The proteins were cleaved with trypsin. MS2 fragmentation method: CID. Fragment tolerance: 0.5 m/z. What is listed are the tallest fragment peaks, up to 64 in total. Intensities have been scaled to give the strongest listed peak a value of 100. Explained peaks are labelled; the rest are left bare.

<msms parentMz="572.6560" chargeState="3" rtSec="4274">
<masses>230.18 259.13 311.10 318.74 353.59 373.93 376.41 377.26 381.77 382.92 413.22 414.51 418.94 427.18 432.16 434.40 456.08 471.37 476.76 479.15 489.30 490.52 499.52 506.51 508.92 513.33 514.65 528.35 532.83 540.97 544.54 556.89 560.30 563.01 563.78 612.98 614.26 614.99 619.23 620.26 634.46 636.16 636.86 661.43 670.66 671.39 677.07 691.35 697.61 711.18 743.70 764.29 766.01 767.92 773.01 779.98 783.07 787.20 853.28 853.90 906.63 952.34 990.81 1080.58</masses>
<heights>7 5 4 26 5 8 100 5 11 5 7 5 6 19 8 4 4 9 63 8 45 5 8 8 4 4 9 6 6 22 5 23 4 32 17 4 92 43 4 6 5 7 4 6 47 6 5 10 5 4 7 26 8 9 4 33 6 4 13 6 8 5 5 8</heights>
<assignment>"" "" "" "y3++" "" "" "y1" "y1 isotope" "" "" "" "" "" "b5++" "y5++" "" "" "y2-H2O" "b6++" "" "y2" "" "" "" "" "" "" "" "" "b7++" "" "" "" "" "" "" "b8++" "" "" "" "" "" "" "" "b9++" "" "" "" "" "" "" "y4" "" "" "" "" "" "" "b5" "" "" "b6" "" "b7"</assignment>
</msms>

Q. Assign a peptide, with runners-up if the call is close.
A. (+229.16)-SMQNYVQFLK(+229.16) 0.99

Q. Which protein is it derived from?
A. Outer dense fiber protein 2 (ODF2, Q5BJF6, Homo sapiens), residues 792 to 801 (not unique: other genes encoding it, 1).

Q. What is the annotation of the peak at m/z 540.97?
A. The signal at m/z 540.97 is annotated b7++: the first 7 residues (SMQNYVQ), charge 2+.

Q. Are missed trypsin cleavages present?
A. Zero.

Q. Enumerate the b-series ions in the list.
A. b5, b6, b7, b8 and b9.